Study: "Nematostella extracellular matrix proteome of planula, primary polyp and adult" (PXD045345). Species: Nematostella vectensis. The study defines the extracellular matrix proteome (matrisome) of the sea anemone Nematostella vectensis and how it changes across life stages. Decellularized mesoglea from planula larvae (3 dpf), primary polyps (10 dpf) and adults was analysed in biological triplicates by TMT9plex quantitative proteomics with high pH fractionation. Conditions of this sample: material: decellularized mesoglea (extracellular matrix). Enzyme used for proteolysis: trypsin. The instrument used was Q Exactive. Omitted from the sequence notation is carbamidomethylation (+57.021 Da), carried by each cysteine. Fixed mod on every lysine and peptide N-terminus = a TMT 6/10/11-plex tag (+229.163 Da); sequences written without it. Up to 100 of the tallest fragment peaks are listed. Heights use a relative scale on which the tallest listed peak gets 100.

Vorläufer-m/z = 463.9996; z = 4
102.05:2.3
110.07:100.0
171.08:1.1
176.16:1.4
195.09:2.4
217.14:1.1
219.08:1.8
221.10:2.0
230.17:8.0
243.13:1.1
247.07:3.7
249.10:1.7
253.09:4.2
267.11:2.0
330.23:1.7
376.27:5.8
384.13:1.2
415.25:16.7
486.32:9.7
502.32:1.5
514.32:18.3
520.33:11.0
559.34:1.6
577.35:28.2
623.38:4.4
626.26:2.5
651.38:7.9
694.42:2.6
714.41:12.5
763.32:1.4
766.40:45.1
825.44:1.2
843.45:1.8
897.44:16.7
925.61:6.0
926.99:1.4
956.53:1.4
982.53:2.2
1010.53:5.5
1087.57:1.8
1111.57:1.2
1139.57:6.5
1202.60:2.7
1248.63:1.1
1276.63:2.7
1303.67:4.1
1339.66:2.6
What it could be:
#1 QGVHDMLEHGGSK | 99%
Molecular formula: C73[13C]8H131N21[15N]2O24S | Calculated mass: 1851.9667 Da | Explained intensity: 94% | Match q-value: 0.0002 | Species: Nematostella vectensis | Observed mass: 1851.969 Da | Stretches of unproven order: Q1-G2, G11-S12
Labelled peaks: 102.05 (immonium E), 110.07 (immonium H), 195.09 (int. HG), 219.08 (int. DM-CO), 230.17 (whole tag), 243.13 (int. LE), 247.07 (int. DM), 249.10 (int. EH-H2O), 253.09 (int. HD), 267.11 (int. EH), 330.23 (a1), 376.27 (y1), 384.13 (int. HDM), 415.25 (b2), 486.32 (a3), 502.32 (y3-H2O), 514.32 (b3), 520.33 (y3), 559.34 (y4-H2O), 577.35 (y4), 623.38 (a4), 651.38 (b4), 714.41 (y5), 766.40 (b5), 825.44 (y6-H2O), 843.45 (y6), 897.44 (b6), 926.99 (precursor^2), 956.53 (y7), 982.53 (a7), 1010.53 (b7), 1087.57 (y8), 1111.57 (a8), 1139.57 (b8), 1202.60 (y9), 1248.63 (a9), 1276.63 (b9), 1339.66 (y10)